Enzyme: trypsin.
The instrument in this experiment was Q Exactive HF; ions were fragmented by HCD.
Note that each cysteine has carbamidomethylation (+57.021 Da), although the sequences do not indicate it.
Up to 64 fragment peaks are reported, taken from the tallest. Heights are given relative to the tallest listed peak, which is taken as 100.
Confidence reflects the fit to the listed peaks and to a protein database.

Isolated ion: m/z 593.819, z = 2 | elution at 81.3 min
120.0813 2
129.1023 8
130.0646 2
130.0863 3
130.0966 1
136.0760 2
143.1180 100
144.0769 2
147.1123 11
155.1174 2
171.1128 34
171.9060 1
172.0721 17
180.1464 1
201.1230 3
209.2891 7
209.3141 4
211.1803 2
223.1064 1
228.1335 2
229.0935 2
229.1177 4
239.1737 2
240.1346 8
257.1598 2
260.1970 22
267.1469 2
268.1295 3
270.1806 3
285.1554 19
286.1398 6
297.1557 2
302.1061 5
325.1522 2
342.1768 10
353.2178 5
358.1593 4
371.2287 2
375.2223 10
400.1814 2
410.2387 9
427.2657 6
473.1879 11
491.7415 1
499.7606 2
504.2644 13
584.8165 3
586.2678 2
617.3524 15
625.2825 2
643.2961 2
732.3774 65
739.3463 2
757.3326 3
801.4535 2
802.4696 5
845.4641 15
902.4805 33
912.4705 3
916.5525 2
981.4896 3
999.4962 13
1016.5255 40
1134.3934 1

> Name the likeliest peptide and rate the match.
GINGIDLEDIK (0.99)

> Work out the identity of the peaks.
129.1023 [y(1)-H2O], 130.0863 [y(1)-NH3], 143.1180 [a(2)], 144.0769 [internal-NG-CO], 147.1123 [y(1)], 171.1128 [b(2)], 172.0721 [internal-NG], 201.1230 [internal-ID-CO], 228.1335 [internal-IN], 229.1177 [internal-ID], 257.1598 [a(3)], 260.1970 [y(2)], 267.1469 [b(3)-H2O], 268.1295 [b(3)-NH3], 285.1554 [b(3)], 286.1398 [internal-GID], 325.1522 [b(4)-NH3], 342.1768 [b(4)], 358.1593 [internal-DLE], 375.2223 [y(3)], 400.1814 [internal-NGID], 473.1879 [internal-DLED], 499.7606 [y(9)-H2O^2+], 504.2644 [y(4)], 584.8165 [p-H2O^2+], 617.3524 [y(5)], 732.3774 [y(6)], 845.4641 [y(7)], 902.4805 [y(8)], 999.4962 [y(9)-NH3], 1016.5255 [y(9)]

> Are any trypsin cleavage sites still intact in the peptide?
Zero missed sites.